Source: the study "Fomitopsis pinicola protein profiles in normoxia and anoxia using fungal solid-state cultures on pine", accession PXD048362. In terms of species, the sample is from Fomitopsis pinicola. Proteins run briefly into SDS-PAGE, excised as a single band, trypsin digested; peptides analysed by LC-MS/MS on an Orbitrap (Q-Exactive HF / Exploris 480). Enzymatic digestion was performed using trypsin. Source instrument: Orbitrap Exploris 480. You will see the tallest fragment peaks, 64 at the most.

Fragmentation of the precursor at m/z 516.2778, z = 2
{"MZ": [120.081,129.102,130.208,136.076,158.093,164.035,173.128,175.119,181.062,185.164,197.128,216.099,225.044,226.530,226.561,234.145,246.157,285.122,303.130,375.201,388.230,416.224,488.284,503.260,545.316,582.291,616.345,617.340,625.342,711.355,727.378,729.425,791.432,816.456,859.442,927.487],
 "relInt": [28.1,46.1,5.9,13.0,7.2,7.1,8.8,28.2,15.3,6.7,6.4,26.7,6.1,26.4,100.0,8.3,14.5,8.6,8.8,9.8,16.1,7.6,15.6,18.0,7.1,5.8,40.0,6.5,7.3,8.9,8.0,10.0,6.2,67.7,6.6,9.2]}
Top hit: AGSSPVVTSAR
Match confidence: 90%
Modifications: none
Chemical formula: C42H74N14O16
Theoretical neutral mass: 1030.5407 Da
Mass error: +0.3 ppm
Intensity explained: 29%
Protein: Uncharacterized protein (FOMPIDRAFT_1141357, S8EFV1)
Precursor neutral mass: 1030.541 Da
Stretches of unproven order: A1-S3, P5-S9
What each peak is: 158.093 [y1-NH3]; 175.119 [y1]; 216.099 [b3]; 246.157 [y2]; 285.122 [b4-H2O]; 303.130 [b4]; 416.224 [y4-H2O]; 729.425 [y7]; 816.456 [y8]